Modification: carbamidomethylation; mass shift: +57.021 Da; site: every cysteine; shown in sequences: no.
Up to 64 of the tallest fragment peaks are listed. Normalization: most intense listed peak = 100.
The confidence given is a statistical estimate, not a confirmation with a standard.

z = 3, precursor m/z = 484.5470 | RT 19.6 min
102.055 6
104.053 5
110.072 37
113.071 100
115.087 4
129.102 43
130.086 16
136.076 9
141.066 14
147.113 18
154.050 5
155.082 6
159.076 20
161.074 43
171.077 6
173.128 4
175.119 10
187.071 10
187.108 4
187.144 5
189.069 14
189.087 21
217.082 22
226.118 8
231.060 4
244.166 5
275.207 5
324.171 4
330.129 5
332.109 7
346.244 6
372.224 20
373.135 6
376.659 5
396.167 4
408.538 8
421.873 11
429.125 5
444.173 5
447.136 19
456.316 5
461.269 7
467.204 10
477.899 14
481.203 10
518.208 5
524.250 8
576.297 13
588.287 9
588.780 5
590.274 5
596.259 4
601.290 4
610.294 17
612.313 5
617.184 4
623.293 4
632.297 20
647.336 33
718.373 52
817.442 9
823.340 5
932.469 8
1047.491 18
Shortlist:
1. GMSEDDVAADDAKK [secure]
Elemental formula: C57H94N16O26S
Intensity explained: 43%
Backbone bonds with an ion: 12 of 13
Peaks accounted for:
102.055 6 immonium E
104.053 5 immonium M
110.072 37 ?
113.071 100 ?
115.087 4 ?
129.102 43 y1-H2O
130.086 16 y1-NH3
136.076 9 ?
141.066 14 ?
147.113 18 y1
154.050 5 ?
155.082 6 ?
159.076 20 ?
161.074 43 a2
171.077 6 ?
173.128 4 ?
175.119 10 ?
187.071 10 ?
187.108 4 ?
187.144 5 ?
189.069 14 b2
189.087 21 ?
217.082 22 ?
226.118 8 ?
231.060 4 ?
244.166 5 ?
275.207 5 y2
324.171 4 y6²⁺
330.129 5 DDV internal
332.109 7 SED internal
346.244 6 y3
372.224 20 ?
373.135 6 AADD internal
376.659 5 ?
396.167 4 ?
408.538 8 ?
421.873 11 ?
429.125 5 ?
444.173 5 ?
447.136 19 SEDD internal
456.316 5 ?
461.269 7 y4
467.204 10 ?
477.899 14 ?
481.203 10 ?
518.208 5 ?
524.250 8 y10²⁺
576.297 13 y5
588.287 9 ?
588.780 5 y11²⁺
590.274 5 ?
596.259 4 ?
601.290 4 ?
610.294 17 ?
612.313 5 ?
617.184 4 b6-H2O
623.293 4 ?
632.297 20 ?
647.336 33 y6
718.373 52 y7
817.442 9 y8
823.340 5 ?
932.469 8 y9
1047.491 18 y10

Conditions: Species of origin: Methylocystis hydrogenophila. Recorded for this sample: strain: SC2; material: cells. The peptides result from digestion with trypsin. Instrument = Q Exactive.